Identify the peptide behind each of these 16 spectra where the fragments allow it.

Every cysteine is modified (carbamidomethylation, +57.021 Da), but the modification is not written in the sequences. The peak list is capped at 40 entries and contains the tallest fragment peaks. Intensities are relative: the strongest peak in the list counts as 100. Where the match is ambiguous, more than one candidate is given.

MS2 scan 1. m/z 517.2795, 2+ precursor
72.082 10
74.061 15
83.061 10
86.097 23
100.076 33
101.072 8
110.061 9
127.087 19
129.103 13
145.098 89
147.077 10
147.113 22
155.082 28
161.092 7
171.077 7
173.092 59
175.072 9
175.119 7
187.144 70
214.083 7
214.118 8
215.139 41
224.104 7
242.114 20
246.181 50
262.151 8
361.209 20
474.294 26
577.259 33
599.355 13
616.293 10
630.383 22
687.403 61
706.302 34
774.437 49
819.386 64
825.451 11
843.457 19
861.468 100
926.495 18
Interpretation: ATSSGGVLDVK
Confidence: confident, 99%
Alternatives: none found
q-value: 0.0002 | Protein: Organic hydroperoxide resistance protein (HWQ14_01620, A0A7H8U9E0) | Protein's organism: Enterobacter cloacae
Fragment assignments:
72.082  immonium V
74.061  immonium T
86.097  immonium L/I
129.103  y1-H2O
145.098  a2
147.077  internal SS-CO
147.113  y1
155.082  b2-H2O
173.092  b2
175.072  internal SS
214.118  internal GGV
242.114  b3-H2O
246.181  y2
361.209  y3
474.294  y4
630.383  y6
687.403  y7
774.437  y8
843.457  y9-H2O
861.468  y9

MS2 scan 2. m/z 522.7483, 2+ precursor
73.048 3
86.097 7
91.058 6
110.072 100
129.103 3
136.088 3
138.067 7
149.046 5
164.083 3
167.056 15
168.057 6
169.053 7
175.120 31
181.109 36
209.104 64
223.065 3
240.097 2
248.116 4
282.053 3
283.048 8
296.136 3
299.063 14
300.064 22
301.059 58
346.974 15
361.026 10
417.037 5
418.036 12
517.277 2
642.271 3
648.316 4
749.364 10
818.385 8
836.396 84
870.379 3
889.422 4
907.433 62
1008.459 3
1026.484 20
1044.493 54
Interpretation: HASTMNIDR
Confidence: confident, 99%
Alternatives: none found
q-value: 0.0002
Fragment assignments:
86.097  immonium L/I
110.072  immonium H
175.120  y1
181.109  a2
209.104  b2
296.136  b3
517.277  y4
642.271  b6
648.316  y5
749.364  y6
818.385  y7-H2O
836.396  y7
870.379  b8
889.422  y8-H2O
907.433  y8
1044.493  prec

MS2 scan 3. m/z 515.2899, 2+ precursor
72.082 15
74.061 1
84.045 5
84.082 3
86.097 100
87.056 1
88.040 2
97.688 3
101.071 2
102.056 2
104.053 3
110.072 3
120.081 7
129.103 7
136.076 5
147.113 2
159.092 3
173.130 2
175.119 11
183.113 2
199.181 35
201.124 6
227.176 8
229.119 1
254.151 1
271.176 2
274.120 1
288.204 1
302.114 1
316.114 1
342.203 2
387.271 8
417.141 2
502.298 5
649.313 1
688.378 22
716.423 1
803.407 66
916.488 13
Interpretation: IIDWDVLR
Confidence: confident, 99%
Alternatives: none found
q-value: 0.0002 | Protein: Helix-turn-helix transcriptional regulator (HWQ14_21790, A0A7H8UJQ7) | Protein's organism: Enterobacter cloacae
Fragment assignments:
72.082  immonium V
86.097  immonium L/I
88.040  immonium D
159.092  immonium W
175.119  y1
199.181  a2
201.124  internal ID-CO
227.176  b2
229.119  internal ID
271.176  y2-NH3
274.120  internal DW-CO
288.204  y2
302.114  internal DW
342.203  b3
387.271  y3
417.141  internal DWD
502.298  y4
688.378  y5
803.407  y6
916.488  y7

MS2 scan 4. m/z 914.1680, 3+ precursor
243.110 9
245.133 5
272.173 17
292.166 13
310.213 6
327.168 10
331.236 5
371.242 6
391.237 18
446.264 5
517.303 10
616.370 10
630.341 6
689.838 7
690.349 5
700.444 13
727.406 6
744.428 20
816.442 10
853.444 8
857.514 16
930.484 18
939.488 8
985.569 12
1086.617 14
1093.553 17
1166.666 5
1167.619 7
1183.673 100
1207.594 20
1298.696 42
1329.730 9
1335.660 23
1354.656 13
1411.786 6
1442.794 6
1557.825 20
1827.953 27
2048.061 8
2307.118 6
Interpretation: YKVPLVTTGGAGGQIDPTQIQVADLAK
Confidence: confident, 99%
Alternatives: none found
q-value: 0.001
Fragment assignments:
243.110  internal GGQ
292.166  b2
310.213  internal VPL
327.168  internal PTQ
331.236  y3
391.237  b3
446.264  y4
517.303  y5
616.370  y6
700.444  b6
727.406  y7-NH3
744.428  y7
857.514  y8
985.569  y9
1086.617  y10
1183.673  y11
1298.696  y12
1329.730  b14
1411.786  y13
1442.794  b15
1557.825  b16

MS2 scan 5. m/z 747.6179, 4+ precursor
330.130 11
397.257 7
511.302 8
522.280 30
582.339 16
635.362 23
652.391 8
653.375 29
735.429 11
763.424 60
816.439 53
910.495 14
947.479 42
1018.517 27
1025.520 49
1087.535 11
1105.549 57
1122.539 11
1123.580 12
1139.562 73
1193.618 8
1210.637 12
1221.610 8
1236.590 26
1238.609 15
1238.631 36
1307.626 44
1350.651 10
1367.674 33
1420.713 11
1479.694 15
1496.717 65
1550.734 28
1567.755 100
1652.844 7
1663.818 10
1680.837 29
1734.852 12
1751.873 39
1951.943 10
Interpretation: HRLDIQFDNVEEAIAMSAMYAANHLK
Confidence: confident, 99%
Alternatives: none found
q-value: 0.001
Fragment assignments:
330.130  internal EEA
397.257  y3
511.302  y4
522.280  b4
582.339  y5
635.362  b5
653.375  y6
735.429  a6
763.424  b6
816.439  y7
910.495  b7
947.479  y8
1018.517  y9
1025.520  b8
1087.535  y10-H2O
1105.549  y10
1122.539  b9-NH3
1139.562  b9
1210.637  a10
1221.610  b10-NH3
1236.590  y11
1238.631  b10
1307.626  y12
1350.651  b11-NH3
1367.674  b11
1420.713  y13
1479.694  b12-NH3
1496.717  b12
1550.734  b13-NH3
1567.755  b13
1652.844  a14
1663.818  b14-NH3
1680.837  b14
1734.852  b15-NH3
1751.873  b15
1951.943  b17-H2O

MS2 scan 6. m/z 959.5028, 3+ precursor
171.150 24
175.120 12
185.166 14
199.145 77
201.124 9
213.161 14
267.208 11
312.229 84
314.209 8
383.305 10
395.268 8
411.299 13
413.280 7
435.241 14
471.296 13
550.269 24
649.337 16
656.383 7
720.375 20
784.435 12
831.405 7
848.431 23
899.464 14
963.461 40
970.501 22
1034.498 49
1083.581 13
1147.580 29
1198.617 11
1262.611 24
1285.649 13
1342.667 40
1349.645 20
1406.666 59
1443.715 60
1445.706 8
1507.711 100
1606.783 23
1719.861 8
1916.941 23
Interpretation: VVLVTGSDLADQAVDMLRDVDVVYAGR
Confidence: tentative, 60%
Alternatives: other [tentative, 40%]
Fragment assignments:
171.150  a2
175.120  y1
199.145  b2
312.229  b3
314.209  internal LVT
383.305  a4
411.299  b4
413.280  internal VLVT

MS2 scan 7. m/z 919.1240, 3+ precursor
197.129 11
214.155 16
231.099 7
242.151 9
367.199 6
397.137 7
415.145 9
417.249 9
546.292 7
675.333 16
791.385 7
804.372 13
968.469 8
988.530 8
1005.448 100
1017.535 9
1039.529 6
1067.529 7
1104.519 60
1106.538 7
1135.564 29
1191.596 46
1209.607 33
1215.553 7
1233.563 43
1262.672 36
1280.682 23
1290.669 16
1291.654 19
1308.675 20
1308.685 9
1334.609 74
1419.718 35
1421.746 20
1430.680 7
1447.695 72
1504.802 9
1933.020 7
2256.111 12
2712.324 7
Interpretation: QLAAVAHSLNM(ox)GVLTEVSNEEELER
Confidence: leaning, 80%
Alternatives: QLSAVAHSLNMGVLTEVSNEEELER [doubtful, 10%]
The evidence is split between these peptides.
Fragment assignments under the best match:
214.155  a2
231.099  internal TE
242.151  b2
367.199  b4-NH3
417.249  y3
546.292  y4
675.333  y5
804.372  y6
988.530  b10-NH3
1005.448  y8
1104.519  y9
1135.564  b11-NH3
1191.596  b12-H2O
1209.607  b12
1215.553  y10-H2O
1233.563  y10
1280.682  a13
1290.669  b13-H2O
1291.654  b13-NH3
1308.675  b13
1334.609  y11
1430.680  y12-NH3
1447.695  y12
1504.802  b15-H2O

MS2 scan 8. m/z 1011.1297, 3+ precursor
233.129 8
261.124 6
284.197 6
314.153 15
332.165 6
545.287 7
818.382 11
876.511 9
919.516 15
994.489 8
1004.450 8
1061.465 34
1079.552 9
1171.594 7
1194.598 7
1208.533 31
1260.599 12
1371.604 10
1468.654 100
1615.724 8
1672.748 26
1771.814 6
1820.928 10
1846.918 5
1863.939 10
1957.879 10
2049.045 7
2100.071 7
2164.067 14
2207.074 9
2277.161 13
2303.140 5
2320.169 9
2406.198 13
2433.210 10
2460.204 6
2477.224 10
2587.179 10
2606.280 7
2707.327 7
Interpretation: LSMLGSQDEIADVGFPYFGGEGSEHFNK
Confidence: fairly confident, 90%
Alternatives: none found
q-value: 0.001
Fragment assignments:
233.129  internal PY-CO
261.124  internal PY
314.153  b3-H2O
332.165  b3
545.287  y4
818.382  y7
1004.450  y9
1061.465  y10
1208.533  y11
1371.604  y12
1468.654  y13
1615.724  y14
1672.748  y15
1771.814  y16
1957.879  y18

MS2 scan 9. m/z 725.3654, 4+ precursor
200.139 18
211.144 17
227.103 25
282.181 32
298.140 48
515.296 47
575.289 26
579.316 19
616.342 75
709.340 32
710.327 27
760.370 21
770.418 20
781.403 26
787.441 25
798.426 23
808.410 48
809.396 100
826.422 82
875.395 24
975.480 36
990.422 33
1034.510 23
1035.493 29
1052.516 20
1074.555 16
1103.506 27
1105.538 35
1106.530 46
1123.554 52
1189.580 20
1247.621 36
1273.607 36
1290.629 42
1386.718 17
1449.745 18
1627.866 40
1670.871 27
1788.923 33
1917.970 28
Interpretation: NQGFKNFLLMQQKMAAGESPAAEM(ox)IK
Confidence: doubtful, 15%
Alternatives: NQGFKNFLLM(ox)QQKMAAGESPAAEMIK [doubtful, 10%]; NQGFKNFLIM(ox)QQKMAAGESPAAEMIK [doubtful, 10%]; NQGFKNFLLMQQKM(ox)AAGESPAAEMIK [doubtful, 10%]; other [tentative, 55%]
Fragment assignments under the best match:
575.289  b5
975.480  y18(2+)
1105.538  y20(2+)
1449.745  b12

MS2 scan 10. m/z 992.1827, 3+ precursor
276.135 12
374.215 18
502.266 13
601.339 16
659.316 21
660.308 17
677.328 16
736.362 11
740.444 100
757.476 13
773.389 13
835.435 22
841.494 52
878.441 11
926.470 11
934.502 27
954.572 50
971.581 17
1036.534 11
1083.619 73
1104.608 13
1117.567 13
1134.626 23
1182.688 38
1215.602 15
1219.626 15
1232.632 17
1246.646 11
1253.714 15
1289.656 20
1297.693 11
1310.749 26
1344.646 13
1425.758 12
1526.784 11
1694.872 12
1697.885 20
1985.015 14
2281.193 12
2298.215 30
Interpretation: FQNTSVPGIYAVGDNTGAVELTPVAVAAGR
Confidence: fairly confident, 90%
Alternatives: none found
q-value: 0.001
Fragment assignments:
276.135  b2
374.215  y4
502.266  internal PGIYA
601.339  internal PGIYAV
659.316  b6-H2O
677.328  b6
740.444  y8
841.494  y9
926.470  b9-H2O
934.502  y20(2+)
954.572  y10
1083.619  y11
1182.688  y12
1253.714  y13
1310.749  y14
1697.885  y18
2281.193  y24-NH3
2298.215  y24

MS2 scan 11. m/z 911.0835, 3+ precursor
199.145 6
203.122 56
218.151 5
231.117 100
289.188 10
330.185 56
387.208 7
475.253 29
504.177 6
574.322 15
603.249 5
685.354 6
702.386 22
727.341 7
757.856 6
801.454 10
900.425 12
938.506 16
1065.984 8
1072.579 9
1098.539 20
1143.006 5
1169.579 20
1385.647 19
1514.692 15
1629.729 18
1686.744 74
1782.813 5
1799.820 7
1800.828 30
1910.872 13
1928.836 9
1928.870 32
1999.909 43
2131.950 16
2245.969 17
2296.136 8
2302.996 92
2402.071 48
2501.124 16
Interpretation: VMVVGDMAELGDESEACHVQVGEAAK
Confidence: confident, 99%
Alternatives: none found
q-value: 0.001 | Protein: UDP-N-acetylmuramoyl-tripeptide--D-alanyl-D-alanine ligase (murF, A0A7H8U9D9) | Protein's organism: Enterobacter cloacae
Fragment assignments:
199.145  internal VV
203.122  a2
218.151  y2
231.117  b2
289.188  y3
330.185  b3
387.208  internal MVVG
475.253  y5
574.322  y6
685.354  y7-NH3
702.386  y7
757.856  y14(2+)
801.454  y8
900.425  y17(2+)
938.506  y9
1065.984  y20(2+)
1098.539  y10
1143.006  y22-H2O(2+)
1169.579  y11
1385.647  y13
1514.692  y14
1629.729  y15
1686.744  y16
1782.813  y17-NH3
1799.820  y17
1910.872  y18-H2O
1928.870  y18
1999.909  y19
2245.969  y21
2302.996  y22
2402.071  y23
2501.124  y24

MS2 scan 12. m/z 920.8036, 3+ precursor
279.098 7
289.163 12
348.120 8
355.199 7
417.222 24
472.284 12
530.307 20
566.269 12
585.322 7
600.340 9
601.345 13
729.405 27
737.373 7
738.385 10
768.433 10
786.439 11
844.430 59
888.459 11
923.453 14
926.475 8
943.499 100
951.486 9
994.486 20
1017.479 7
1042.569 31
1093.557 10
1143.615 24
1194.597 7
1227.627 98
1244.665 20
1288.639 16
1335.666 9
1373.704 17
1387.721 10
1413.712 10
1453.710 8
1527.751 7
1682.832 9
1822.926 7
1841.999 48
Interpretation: LTSAVQSVTSQADVETTVVDQAIQNR
Confidence: confident, 99%
Alternatives: none found
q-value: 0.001 | Protein: L,D-transpeptidase (ldtB, A0A7H8UJ38) | Protein's organism: Enterobacter cloacae
Fragment assignments:
289.163  y2
355.199  b4-H2O
417.222  y3
530.307  y4
600.340  b6
601.345  y5
729.405  y6
768.433  b8-H2O
786.439  b8
844.430  y7
926.475  y8-NH3
943.499  y8
1042.569  y9
1143.615  y10
1227.627  y11-NH3
1244.665  y11
1288.639  b13
1373.704  y12
1387.721  b14

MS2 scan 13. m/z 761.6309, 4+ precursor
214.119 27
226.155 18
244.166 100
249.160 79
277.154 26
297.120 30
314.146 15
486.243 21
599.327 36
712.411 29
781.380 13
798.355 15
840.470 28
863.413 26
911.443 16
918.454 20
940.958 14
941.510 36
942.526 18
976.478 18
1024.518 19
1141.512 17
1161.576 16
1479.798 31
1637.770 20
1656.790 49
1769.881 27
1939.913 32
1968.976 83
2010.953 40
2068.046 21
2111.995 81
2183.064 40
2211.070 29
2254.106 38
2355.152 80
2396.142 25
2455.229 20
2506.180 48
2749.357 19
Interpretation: YLQGQVTADVAQLTEHQHLLAAHCDPK
Confidence: confident, 99%
Alternatives: none found
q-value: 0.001
Fragment assignments:
226.155  y2-H2O
244.166  y2
249.160  a2
277.154  b2
314.146  internal QGQ
798.355  y7
911.443  y8
940.958  y16-NH3(2+)
976.478  b9
1024.518  y9
1161.576  y10
1656.790  y14
1769.881  y15
1968.976  y17
2068.046  y18
2183.064  y19
2254.106  y20
2355.152  y21
2749.357  y25-H2O

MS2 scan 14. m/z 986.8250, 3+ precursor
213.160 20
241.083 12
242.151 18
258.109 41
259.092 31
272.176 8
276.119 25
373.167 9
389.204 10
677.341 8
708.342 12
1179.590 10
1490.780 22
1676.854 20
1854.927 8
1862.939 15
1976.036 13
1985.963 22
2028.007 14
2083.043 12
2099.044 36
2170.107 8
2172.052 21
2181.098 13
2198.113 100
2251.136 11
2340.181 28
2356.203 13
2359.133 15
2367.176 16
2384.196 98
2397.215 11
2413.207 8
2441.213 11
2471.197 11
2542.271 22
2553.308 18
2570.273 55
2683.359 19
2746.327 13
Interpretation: IVMSNYPAPHTSSLRPFEAVWWLQE
Confidence: fairly confident, 90%
Alternatives: none found
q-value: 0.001 | Protein: Alpha,alpha-phosphotrehalase (treC, A0A7H8U9P7) | Protein's organism: Enterobacter cloacae
Fragment assignments:
213.160  b2
242.151  internal LQ
258.109  y2-H2O
259.092  y2-NH3
276.119  y2
373.167  internal WW
389.204  y3
708.342  b6
2028.007  b18
2083.043  y17
2099.044  b19
2170.107  a20
2181.098  b20-NH3
2198.113  b20
2251.136  y19
2356.203  a21
2367.176  b21-NH3
2384.196  b21
2542.271  a22
2570.273  b22
2683.359  b23
2746.327  y23

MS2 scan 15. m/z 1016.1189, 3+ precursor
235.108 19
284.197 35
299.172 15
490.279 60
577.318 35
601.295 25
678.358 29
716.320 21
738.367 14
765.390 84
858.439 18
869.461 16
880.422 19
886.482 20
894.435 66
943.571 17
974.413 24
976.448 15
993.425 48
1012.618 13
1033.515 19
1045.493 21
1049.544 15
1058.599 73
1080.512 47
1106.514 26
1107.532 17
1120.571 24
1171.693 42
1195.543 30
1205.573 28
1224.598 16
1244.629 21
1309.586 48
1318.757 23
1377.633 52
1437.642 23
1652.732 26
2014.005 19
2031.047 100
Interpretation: SFYFDTNVAYSVSQQNDWESTSPAFR
Confidence: fairly confident, 90%
Alternatives: none found
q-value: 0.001
Fragment assignments:
235.108  b2
490.279  y4
678.358  y6
765.390  y7
894.435  y8
1080.512  y9
1195.543  y10
1309.586  y11
1437.642  y12
1652.732  y14

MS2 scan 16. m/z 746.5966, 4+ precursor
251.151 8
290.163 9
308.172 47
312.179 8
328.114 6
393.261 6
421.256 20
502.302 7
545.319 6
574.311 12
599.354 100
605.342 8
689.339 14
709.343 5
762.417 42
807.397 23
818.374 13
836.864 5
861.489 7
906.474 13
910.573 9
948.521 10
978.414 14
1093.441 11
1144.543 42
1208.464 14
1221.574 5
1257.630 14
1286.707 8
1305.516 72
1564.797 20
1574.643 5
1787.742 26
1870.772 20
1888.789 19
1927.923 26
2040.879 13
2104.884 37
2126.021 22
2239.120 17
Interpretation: SCM(ox)HLDTVM(ox)THIDVDTFSVYPEVVR
Confidence: fairly confident, 90%
Alternatives: none found
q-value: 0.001
Fragment assignments:
502.302  y4
599.354  y5
762.417  y6
836.864  b14(2+)
861.489  y7
948.521  y8
1208.464  b10
1787.742  b15
1870.772  b16-H2O
1888.789  b16
2104.884  b18-H2O
Another precursor seems to contribute: GLHIPAVTHVFNYDLPDDCEDYVHR [z=4] - b3 308.172, y2 312.179, b4 421.256, y4 574.311, y5 689.339, y7 978.414, y8 1093.441, b12 1286.707, y10 1305.516, b14 1564.797

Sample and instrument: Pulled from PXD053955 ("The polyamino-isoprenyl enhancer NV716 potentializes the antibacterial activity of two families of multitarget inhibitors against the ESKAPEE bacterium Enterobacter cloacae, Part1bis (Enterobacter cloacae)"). Source species: Enterobacter cloacae. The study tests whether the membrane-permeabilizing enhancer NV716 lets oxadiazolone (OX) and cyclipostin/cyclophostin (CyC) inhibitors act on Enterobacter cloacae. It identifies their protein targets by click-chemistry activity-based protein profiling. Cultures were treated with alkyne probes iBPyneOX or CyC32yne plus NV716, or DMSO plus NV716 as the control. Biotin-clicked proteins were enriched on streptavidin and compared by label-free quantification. Digestion enzyme: trypsin. Instrument = Q Exactive Plus. Note that fragments of known charge are reported as if singly charged.